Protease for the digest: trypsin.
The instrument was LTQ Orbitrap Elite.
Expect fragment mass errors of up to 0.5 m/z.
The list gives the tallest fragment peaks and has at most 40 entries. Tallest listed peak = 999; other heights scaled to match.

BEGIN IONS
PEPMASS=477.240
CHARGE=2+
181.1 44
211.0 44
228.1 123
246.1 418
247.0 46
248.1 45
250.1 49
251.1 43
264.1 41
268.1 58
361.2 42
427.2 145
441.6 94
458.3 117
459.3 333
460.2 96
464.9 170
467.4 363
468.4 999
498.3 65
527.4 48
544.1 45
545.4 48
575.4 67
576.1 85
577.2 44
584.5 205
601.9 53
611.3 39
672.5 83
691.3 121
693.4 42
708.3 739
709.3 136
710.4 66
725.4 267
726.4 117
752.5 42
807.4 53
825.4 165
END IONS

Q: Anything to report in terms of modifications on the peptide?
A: No modifications to list.

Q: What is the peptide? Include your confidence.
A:
1. KDWYDVK (0.85)

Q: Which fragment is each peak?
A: 246.1 y2, 361.2 y3, 825.4 y6, 708.3 b5, 228.1 y2-H2O, 693.4 y5-NH3, 575.4 b4-H2O, 691.3 b5-NH3, 468.4 p-H2O++, 709.3 b5 13C

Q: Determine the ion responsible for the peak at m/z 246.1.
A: m/z 246.1 is labelled y2, which refers to the last 2 residues (VK), charge 1+.

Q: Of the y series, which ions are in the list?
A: y2, y3 and y6.

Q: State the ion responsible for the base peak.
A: The ion observed at m/z 468.4 is p-H2O++. It represents the whole peptide after loss of water.

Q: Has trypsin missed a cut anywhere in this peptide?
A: missed=1; after K1.